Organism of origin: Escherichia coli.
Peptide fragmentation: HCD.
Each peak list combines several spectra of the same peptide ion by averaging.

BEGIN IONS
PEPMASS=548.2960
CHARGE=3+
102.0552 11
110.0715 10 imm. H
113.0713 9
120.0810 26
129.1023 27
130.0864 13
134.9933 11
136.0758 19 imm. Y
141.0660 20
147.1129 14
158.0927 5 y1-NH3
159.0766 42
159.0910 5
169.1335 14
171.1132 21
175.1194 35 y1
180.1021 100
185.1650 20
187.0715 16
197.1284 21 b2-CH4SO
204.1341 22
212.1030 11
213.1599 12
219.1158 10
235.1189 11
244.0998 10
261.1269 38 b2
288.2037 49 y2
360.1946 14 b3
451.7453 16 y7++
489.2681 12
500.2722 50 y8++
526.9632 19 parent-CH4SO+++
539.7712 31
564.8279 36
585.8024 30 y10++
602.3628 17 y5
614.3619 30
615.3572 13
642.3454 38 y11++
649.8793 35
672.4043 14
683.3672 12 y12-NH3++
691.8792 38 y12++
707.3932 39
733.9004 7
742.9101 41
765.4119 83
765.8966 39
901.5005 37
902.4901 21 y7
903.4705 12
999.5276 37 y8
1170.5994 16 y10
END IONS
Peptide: LM(+15.99)VIGNPHYNSILR
Conf.: secure, 99%
Mods: oxidation on M2; Matched intensity: 36%; Bond coverage: 8 of 13; Source protein: Putative lipoprotein AcfD homolog (yghJ, P0CK95); Protein positions: 561-574